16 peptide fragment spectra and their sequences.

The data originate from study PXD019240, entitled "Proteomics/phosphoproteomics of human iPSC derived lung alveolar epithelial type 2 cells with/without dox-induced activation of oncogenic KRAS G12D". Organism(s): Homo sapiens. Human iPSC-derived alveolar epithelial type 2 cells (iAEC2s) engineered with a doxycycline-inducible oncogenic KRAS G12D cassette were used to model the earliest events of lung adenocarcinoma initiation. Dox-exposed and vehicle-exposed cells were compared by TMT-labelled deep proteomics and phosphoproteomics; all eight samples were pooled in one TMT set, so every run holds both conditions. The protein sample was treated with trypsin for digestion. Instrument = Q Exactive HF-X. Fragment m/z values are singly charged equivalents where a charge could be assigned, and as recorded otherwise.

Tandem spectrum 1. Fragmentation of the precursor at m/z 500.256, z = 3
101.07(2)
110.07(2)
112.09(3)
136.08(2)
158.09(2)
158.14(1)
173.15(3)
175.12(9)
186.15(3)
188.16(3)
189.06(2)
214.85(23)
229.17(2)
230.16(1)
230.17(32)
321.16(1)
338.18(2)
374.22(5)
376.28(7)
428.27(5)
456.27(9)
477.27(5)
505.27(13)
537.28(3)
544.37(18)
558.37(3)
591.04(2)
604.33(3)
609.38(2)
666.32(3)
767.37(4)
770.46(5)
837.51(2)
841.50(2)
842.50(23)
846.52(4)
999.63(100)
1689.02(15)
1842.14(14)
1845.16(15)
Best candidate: [+229.1629]-SGMVQTEAQYR - highly likely
Calculated monoisotopic mass: 1497.7449 Da; Order taken from the database: S1-G2, A8-Q9
Fragment annotation: {"y1": 175.12, "y2": 338.18, "y4": 537.28, "y5": 666.32, "y6": 767.37, "b2": 374.22, "b3": 505.27, "b4": 604.33, "y1-NH3": 158.09, "y2-NH3": 321.16, "a3": 477.27, "Q immonium": 101.07, "R-NH3 immonium": 112.09, "Y immonium": 136.08, "intact tag": 230.17}

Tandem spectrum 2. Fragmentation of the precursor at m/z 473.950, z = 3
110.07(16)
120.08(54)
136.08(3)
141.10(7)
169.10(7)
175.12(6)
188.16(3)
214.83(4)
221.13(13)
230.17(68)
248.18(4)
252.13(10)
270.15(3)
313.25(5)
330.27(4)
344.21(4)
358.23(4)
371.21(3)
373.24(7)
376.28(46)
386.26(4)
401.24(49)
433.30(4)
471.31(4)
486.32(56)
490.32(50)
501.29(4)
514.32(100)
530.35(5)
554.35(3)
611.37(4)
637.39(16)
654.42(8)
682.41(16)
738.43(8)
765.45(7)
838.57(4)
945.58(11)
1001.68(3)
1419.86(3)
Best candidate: [+229.1629]-GGGLPATFNK[+229.1629] - almost certain
Calculated monoisotopic mass: 1418.8287 Da; Order taken from the database: G1-G2
Fragment annotation: {"y1": 376.28, "y2": 490.32, "y3": 637.39, "y4": 738.43, "b2": 344.21, "b3": 401.24, "b4": 514.32, "b5": 611.37, "b6": 682.41, "b7-H2O": 765.45, "a3": 373.24, "a4": 486.32, "a6": 654.42, "int PA-CO": 141.10, "int PA": 169.10, "int PAT-H2O": 252.13, "int PAT": 270.15, "F immonium": 120.08, "intact tag": 230.17}

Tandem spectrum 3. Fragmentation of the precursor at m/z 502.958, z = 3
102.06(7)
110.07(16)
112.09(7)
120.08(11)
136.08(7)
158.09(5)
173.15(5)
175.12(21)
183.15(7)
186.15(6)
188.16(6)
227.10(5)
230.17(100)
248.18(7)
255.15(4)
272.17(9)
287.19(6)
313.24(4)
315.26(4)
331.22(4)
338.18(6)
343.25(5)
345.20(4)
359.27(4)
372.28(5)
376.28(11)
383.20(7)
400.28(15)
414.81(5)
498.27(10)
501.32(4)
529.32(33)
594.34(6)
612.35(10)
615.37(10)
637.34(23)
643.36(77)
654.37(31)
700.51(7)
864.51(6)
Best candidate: [+229.1629]-GLENPLPERPR - almost certain
Calculated monoisotopic mass: 1505.8517 Da; Order taken from the database: P5-L6, P7-R9
Fragment annotation: {"y1": 175.12, "y2": 272.17, "y5": 654.37, "y7": 864.51, "b1": 287.19, "b2": 400.28, "b3": 529.32, "b4": 643.36, "y1-NH3": 158.09, "y2-NH3": 255.15, "y5-NH3": 637.34, "a2": 372.28, "a3": 501.32, "a4": 615.37, "int PE": 227.10, "int PER": 383.20, "E immonium": 102.06, "R-NH3 immonium": 112.09, "intact tag": 230.17}

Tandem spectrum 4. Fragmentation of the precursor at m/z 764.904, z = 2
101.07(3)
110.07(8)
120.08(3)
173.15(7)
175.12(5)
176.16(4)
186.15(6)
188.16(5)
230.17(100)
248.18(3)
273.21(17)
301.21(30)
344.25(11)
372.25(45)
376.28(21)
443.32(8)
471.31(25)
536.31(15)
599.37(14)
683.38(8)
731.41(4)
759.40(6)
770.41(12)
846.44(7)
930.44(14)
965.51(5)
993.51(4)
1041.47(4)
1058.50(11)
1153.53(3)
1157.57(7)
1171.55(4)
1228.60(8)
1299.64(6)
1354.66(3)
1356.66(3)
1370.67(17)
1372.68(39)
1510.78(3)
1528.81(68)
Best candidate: [+229.1629]-AAVQC[+57.0215]SFC[+57.0215]K[+229.1629] - almost certain
Calculated monoisotopic mass: 1527.7944 Da; Order taken from the database: none
Fragment annotation: {"y1": 376.28, "y2": 536.31, "y3": 683.38, "y4": 770.41, "y5": 930.44, "y6": 1058.50, "y7": 1157.57, "y8": 1228.60, "b1": 301.21, "b2": 372.25, "b3": 471.31, "b4": 599.37, "b5": 759.40, "b6": 846.44, "b7": 993.51, "b8": 1153.53, "y6-NH3": 1041.47, "a1": 273.21, "a2": 344.25, "a3": 443.32, "a5": 731.41, "a7": 965.51, "precursor": 1528.81, "Q immonium": 101.07, "F immonium": 120.08, "intact tag": 230.17}

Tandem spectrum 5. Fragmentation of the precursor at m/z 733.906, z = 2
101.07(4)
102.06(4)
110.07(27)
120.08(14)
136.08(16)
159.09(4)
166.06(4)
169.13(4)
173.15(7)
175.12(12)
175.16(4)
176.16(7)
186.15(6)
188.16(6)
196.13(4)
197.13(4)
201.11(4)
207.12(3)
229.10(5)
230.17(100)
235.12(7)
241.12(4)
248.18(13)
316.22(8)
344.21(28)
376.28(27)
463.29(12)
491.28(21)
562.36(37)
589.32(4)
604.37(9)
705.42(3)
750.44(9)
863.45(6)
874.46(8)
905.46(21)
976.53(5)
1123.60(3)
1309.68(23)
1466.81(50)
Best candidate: [+229.1629]-NFLEGDWK[+229.1629] - almost certain
Calculated monoisotopic mass: 1465.7971 Da; Order taken from the database: E4-D6
Fragment annotation: {"y1": 376.28, "y2": 562.36, "y5": 863.45, "y6": 976.53, "y7": 1123.60, "b1": 344.21, "b2": 491.28, "b3": 604.37, "b6": 905.46, "a1": 316.22, "a2": 463.29, "precursor": 1466.81, "E immonium": 102.06, "F immonium": 120.08, "W immonium": 159.09, "intact tag": 230.17}

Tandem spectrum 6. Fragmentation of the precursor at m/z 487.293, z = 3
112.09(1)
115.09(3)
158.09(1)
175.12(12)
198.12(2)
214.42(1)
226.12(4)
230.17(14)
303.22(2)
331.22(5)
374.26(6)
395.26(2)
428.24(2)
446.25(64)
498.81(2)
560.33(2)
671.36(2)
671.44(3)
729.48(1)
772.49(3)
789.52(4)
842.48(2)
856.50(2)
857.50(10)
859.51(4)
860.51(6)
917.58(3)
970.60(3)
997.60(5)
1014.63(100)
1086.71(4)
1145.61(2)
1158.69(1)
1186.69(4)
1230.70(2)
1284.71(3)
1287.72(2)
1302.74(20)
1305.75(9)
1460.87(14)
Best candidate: [+229.1629]-TDPQTGK[+229.1629]VR - almost certain
Calculated monoisotopic mass: 1458.8560 Da; Order taken from the database: T5-K7
Fragment annotation: {"y1": 175.12, "y5": 789.52, "y5^2": 395.26, "y6": 917.58, "y7": 1014.63, "b1": 331.22, "b2": 446.25, "b4": 671.36, "b7": 1186.69, "y1-NH3": 158.09, "y4-NH3": 671.44, "y5-NH3": 772.49, "y7-NH3": 997.60, "y7-H2O^2": 498.81, "b2-H2O": 428.24, "a1": 303.22, "a7": 1158.69, "int PQ-CO": 198.12, "int PQ": 226.12, "R-NH3 immonium": 112.09, "intact tag": 230.17}

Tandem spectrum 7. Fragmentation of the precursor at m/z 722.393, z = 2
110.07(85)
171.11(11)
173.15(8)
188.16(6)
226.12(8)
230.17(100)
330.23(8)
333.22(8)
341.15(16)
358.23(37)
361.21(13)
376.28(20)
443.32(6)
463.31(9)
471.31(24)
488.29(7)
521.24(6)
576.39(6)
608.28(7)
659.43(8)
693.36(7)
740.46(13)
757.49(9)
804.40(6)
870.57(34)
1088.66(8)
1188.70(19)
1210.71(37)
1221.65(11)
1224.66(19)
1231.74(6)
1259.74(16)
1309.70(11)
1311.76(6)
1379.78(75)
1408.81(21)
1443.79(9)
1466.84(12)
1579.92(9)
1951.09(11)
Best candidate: [+229.1629]-MC[+57.0215]SLM[+15.9949]LSK[+229.1629] - highly likely
Calculated monoisotopic mass: 1442.7701 Da; Order taken from the database: L4-M5
Fragment annotation: {"y1": 376.28, "y2": 463.31, "y3": 576.39, "b1": 361.21, "b2": 521.24, "b3": 608.28, "y4-CH4SO": 659.43, "b5-CH4SO": 804.40, "a1": 333.22, "precursor": 1443.79, "intact tag": 230.17}

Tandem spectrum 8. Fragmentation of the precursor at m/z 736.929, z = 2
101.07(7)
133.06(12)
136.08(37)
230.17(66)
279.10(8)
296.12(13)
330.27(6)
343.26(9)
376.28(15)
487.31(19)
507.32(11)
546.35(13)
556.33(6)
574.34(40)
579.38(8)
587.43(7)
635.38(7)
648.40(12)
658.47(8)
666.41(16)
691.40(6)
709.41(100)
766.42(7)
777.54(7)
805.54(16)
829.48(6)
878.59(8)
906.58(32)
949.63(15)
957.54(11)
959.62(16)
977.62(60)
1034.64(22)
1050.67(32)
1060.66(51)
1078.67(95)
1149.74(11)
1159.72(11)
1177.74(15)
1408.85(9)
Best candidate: [+229.1629]-K[+229.1629]AFTATVYN - almost certain
Calculated monoisotopic mass: 1471.8441 Da; Order taken from the database: none
Fragment annotation: {"y1": 133.06, "y2": 296.12, "b1": 587.43, "b2": 658.47, "b3": 805.54, "b4": 906.58, "b5": 977.62, "b6": 1078.67, "b7": 1177.74, "y2-NH3": 279.10, "b6-H2O": 1060.66, "b7-H2O": 1159.72, "a3": 777.54, "a4": 878.59, "a5": 949.63, "a6": 1050.67, "a7": 1149.74, "Y immonium": 136.08, "intact tag": 230.17}

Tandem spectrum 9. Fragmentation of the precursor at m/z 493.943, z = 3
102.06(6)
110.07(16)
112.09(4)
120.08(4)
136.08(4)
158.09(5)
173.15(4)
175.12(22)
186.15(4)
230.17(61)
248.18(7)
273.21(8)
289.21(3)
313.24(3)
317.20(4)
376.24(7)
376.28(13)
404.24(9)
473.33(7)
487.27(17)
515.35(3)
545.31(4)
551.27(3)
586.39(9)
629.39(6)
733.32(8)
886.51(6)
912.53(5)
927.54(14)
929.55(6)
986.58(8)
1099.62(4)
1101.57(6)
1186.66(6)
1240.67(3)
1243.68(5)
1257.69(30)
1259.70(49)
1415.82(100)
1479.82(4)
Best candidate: [+229.1629]-SSM[+15.9949]PWNK[+229.1629]R - highly likely
Calculated monoisotopic mass: 1478.8070 Da; Order taken from the database: P4-K7
Fragment annotation: {"y1": 175.12, "y5": 929.55, "b1": 317.20, "b2": 404.24, "b3": 551.27, "y1-NH3": 158.09, "y2-NH3": 515.35, "y3-NH3": 629.39, "y5-NH3": 912.53, "y7-CH4SO": 1099.62, "b3-CH4SO": 487.27, "a1": 289.21, "a2": 376.24, "precursor": 1479.82, "R-NH3 immonium": 112.09, "intact tag": 230.17}

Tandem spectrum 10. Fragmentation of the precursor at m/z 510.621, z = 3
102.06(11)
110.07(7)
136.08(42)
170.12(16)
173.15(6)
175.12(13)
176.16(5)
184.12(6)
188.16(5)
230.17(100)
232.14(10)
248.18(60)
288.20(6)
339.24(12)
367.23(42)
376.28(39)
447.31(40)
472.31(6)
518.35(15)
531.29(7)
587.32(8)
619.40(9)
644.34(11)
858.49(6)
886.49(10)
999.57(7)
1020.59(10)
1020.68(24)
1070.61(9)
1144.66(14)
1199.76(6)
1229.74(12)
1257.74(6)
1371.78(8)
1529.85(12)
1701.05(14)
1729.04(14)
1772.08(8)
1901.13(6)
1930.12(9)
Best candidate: [+229.1629]-RLEEELAVEGR - highly likely
Calculated monoisotopic mass: 1528.8412 Da; Order taken from the database: R1-E5, V8-E9
Fragment annotation: {"y1": 175.12, "y2": 232.14, "y5": 531.29, "b5": 886.49, "b6": 999.57, "b7": 1070.61, "a5": 858.49, "precursor": 1529.85, "E immonium": 102.06, "intact tag": 230.17}

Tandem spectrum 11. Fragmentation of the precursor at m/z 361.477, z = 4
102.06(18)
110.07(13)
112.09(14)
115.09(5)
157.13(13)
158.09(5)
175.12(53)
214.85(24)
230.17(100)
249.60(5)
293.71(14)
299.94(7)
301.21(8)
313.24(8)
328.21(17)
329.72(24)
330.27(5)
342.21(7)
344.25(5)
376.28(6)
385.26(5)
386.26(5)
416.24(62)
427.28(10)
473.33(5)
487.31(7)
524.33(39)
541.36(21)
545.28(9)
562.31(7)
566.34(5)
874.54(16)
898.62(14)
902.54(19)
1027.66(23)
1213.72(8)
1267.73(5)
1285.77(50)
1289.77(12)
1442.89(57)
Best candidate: [+229.1629]-ADEK[+229.1629]PLRR - almost certain
Calculated monoisotopic mass: 1441.8771 Da; Order taken from the database: P5-R7
Fragment annotation: {"y1": 175.12, "y4": 541.36, "y5": 898.62, "y6": 1027.66, "b1": 301.21, "b2": 416.24, "b3": 545.28, "b4": 902.54, "y1-NH3": 158.09, "y3-NH3": 427.28, "y4-NH3": 524.33, "a4": 874.54, "precursor": 1442.89, "E immonium": 102.06, "R-NH3 immonium": 112.09, "intact tag": 230.17}

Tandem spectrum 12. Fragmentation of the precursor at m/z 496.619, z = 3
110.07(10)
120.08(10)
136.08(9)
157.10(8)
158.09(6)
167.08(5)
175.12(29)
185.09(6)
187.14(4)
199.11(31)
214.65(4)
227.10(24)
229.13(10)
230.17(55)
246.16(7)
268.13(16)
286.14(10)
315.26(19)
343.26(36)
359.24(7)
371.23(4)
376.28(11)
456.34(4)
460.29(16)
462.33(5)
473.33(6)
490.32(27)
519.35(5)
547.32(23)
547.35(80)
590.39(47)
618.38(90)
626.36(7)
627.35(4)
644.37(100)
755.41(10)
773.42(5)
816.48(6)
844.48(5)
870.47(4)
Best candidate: [+229.1629]-LFGAPEPSTIAR - almost certain
Calculated monoisotopic mass: 1486.8347 Da; Order taken from the database: none
Fragment annotation: {"y1": 175.12, "y2": 246.16, "y3": 359.24, "y4": 460.29, "y5": 547.32, "y6": 644.37, "y7": 773.42, "y8": 870.47, "b1": 343.26, "b2": 490.32, "b3": 547.35, "b4": 618.38, "b6": 844.48, "y1-NH3": 158.09, "y2-NH3": 229.13, "y6-H2O": 626.36, "y6-NH3": 627.35, "y7-H2O": 755.41, "a1": 315.26, "a2": 462.33, "a3": 519.35, "a4": 590.39, "a6": 816.48, "int PS-CO": 157.10, "int PS-H2O": 167.08, "int PS": 185.09, "int PE-CO": 199.11, "int PE": 227.10, "int PST-H2O": 268.13, "int PST": 286.14, "F immonium": 120.08, "intact tag": 230.17}

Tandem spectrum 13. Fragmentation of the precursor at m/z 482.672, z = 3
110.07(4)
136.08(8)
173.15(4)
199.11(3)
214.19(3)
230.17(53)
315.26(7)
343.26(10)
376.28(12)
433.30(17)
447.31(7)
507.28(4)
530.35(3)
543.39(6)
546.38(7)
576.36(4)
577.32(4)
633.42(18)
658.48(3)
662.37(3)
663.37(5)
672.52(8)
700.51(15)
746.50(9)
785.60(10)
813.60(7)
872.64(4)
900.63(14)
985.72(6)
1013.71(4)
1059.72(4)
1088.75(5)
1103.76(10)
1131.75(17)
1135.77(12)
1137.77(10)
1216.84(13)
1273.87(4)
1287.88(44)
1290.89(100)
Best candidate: [+229.1629]-LK[+229.1629]ISLGK[+229.1629] - highly likely / [+229.1629]-IK[+229.1629]ISIGK[+229.1629] - less likely
Calculated monoisotopic mass: 1444.9950 Da; Order taken from the database: none
Fragment annotation for the first candidate: {"y1": 376.28, "y2": 433.30, "y3": 546.38, "y4": 633.42, "y5": 746.50, "y6": 1103.76, "b1": 343.26, "b2": 700.51, "b3": 813.60, "b4": 900.63, "b5": 1013.71, "a1": 315.26, "a2": 672.52, "a3": 785.60, "a4": 872.64, "a5": 985.72, "intact tag": 230.17}

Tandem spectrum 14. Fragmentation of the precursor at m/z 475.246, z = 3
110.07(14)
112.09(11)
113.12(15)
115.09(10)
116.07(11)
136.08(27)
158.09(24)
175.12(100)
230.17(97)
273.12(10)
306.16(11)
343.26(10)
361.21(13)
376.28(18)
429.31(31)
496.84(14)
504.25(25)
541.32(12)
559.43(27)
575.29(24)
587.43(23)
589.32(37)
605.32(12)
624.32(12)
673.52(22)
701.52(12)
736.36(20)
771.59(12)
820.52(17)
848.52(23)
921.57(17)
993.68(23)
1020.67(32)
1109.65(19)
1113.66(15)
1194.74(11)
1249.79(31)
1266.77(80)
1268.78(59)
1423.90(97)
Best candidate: [+229.1629]-MIDM[+15.9949]LAANSGR - almost certain
Calculated monoisotopic mass: 1422.7162 Da; Order taken from the database: I2-D3, A7-G10
Fragment annotation: {"y1": 175.12, "y5": 504.25, "y6": 575.29, "b1": 361.21, "b3": 589.32, "b4": 736.36, "y1-NH3": 158.09, "int ANS": 273.12, "R-NH3 immonium": 112.09, "intact tag": 230.17}

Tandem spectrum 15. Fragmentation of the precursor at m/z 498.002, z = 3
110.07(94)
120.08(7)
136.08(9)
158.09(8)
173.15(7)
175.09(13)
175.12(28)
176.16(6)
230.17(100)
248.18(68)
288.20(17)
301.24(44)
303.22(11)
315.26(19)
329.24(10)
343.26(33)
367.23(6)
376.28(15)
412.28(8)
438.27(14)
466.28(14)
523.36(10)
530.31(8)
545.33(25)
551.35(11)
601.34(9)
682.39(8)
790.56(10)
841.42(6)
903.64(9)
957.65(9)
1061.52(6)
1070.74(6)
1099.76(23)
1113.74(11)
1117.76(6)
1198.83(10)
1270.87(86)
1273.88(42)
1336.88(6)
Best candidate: [+229.1629]-VM[+15.9949]LIGK[+229.1629]K[+229.1629] - highly likely
Calculated monoisotopic mass: 1490.9827 Da; Order taken from the database: M2-L3, G5-K6
Fragment annotation: {"y1": 376.28, "y3": 790.56, "y4": 903.64, "b1": 329.24, "y6-CH4SO": 1099.76, "b2-CH4SO": 412.28, "a1": 301.24, "intact tag": 230.17}

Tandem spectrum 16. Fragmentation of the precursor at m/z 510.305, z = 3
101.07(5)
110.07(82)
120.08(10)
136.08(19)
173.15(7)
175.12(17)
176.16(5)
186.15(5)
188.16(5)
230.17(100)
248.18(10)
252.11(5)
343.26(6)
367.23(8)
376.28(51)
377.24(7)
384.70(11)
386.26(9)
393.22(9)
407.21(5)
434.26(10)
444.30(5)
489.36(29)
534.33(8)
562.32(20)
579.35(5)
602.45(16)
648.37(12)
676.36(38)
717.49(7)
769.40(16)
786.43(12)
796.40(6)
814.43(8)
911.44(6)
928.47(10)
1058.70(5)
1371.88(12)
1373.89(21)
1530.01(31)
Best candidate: [+229.1629]-FGQNHNLLK[+229.1629] - almost certain
Calculated monoisotopic mass: 1527.8927 Da; Order taken from the database: none
Fragment annotation: {"y1": 376.28, "y2": 489.36, "y3": 602.45, "b1": 377.24, "b2": 434.26, "b3": 562.32, "b4": 676.36, "b5^2": 407.21, "b5-NH3": 796.40, "a3": 534.33, "a4": 648.37, "int NH": 252.11, "Q immonium": 101.07, "H immonium": 110.07, "F immonium": 120.08, "intact tag": 230.17}